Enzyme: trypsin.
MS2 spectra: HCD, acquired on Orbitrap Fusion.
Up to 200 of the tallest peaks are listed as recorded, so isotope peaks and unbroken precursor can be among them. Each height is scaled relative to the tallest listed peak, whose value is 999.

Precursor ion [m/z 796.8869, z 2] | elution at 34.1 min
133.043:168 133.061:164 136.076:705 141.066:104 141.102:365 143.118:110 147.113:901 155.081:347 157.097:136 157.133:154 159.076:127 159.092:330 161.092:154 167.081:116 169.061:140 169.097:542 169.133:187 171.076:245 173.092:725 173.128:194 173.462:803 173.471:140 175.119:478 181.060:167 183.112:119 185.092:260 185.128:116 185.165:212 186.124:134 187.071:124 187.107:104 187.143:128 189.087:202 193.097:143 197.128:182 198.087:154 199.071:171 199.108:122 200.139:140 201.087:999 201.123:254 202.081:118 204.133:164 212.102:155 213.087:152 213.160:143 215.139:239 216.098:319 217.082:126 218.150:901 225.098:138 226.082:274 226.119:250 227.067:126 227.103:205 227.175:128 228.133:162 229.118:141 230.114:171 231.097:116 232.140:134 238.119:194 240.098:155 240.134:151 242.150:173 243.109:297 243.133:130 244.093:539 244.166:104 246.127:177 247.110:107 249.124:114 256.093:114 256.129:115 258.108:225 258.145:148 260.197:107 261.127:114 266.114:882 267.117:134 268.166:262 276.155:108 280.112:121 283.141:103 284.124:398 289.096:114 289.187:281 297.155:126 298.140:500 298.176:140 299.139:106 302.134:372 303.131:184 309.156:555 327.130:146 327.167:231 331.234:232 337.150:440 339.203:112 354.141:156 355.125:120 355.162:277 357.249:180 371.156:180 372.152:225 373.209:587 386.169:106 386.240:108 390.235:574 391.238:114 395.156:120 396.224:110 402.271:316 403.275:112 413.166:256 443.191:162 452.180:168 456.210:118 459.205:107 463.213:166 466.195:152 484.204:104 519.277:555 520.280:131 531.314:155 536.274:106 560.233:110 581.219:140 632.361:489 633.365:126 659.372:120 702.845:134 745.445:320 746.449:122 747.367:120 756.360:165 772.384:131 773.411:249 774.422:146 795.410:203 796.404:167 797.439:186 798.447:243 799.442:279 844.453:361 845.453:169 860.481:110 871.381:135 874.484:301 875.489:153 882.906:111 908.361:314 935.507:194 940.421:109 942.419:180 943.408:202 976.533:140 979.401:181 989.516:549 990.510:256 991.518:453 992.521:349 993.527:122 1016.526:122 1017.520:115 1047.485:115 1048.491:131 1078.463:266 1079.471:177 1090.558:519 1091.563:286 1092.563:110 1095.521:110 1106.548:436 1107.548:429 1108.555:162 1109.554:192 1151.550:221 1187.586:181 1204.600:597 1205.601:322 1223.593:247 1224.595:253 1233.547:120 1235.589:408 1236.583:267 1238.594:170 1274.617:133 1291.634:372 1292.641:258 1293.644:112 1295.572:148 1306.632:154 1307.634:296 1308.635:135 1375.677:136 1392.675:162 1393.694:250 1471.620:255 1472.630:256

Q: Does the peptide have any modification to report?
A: Nope.

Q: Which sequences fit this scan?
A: AETSNTDELLETAAK (very strong, 99%)

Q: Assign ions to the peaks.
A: y(1) at 147.11 | a(2) at 173.09 | y(2)-H2O at 200.14 | b(2) at 201.09 | y(2)-NH3 at 201.12 | y(2) at 218.15 | b(3)-H2O at 284.12 | y(3) at 289.19 | b(3) at 302.13 | TSN internal at 303.13 | b(4)-H2O at 371.16 | y(4)-NH3 at 373.21 | y(4) at 390.24 | y(4) 13C at 391.24 | TDEL internal at 459.21 | y(5) at 519.28 | y(5) 13C at 520.28 | y(6) at 632.36 | y(6) 13C at 633.37 | y(7) at 745.45 | y(7) 13C at 746.45 | y(8) at 874.48 | y(8) 13C at 875.49 | b(9)-H2O at 943.41 | y(9) at 989.52 | y(10) at 1090.56 | y(10) 13C at 1091.56 | y(10) 13C2 at 1092.56 | y(11)-NH3 at 1187.59 | y(11) at 1204.60 | y(11) 13C at 1205.60 | y(12)-NH3 at 1274.62 | y(12) at 1291.63 | y(12) 13C at 1292.64 | y(12) 13C2 at 1293.64 | y(13) at 1392.68

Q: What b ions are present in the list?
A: b2 and b3.

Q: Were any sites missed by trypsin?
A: Zero missed sites.

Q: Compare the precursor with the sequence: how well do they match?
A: The error is +1.0 ppm, given a calculated m/z of 796.8861.

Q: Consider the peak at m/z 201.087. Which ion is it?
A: That's b(2) at m/z 201.087, in other words the first 2 residues (AE), charge 1+.